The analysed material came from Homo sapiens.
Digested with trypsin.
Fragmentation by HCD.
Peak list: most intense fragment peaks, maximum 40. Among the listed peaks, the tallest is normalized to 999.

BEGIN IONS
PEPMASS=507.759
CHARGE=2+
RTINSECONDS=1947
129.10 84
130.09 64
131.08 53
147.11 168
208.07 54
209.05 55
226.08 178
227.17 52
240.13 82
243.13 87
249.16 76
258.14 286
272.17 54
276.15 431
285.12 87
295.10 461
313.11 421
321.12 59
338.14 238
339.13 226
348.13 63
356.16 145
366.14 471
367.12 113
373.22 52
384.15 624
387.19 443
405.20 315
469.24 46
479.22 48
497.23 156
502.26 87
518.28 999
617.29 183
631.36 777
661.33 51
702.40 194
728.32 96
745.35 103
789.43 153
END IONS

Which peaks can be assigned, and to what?
147.11 y1 +K | 276.15 y2 +E | 405.20 y3 +E | 518.28 y4 +L | 631.36 y5 +L | 702.40 y6 +A | 789.43 y7 +S | 226.08 b2 +(pyro)-QN | 313.11 b3 +S | 384.15 b4 +A | 497.23 b5 +L | 129.10 y1-H2O | 130.09 y1-NH3 | 258.14 y2-H2O | 387.19 y3-H2O | 208.07 b2-H2O | 209.05 b2-NH3 | 295.10 b3-H2O | 366.14 b4-H2O | 367.12 b4-NH3 | 479.22 b5-H2O | 285.12 a3 | 356.16 a4 | 469.24 a5 | 227.17 internal LL | 243.13 internal LE

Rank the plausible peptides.
1. (pyro)-QNSALLEEK (prob. 99%)
Likely co-fragmented peptide: YLQQQLQDETPR (3+), giving 272.17 y2 | 373.22 y3 | 502.26 y4 | 617.29 y5 | 661.33 b5 | 745.35 y6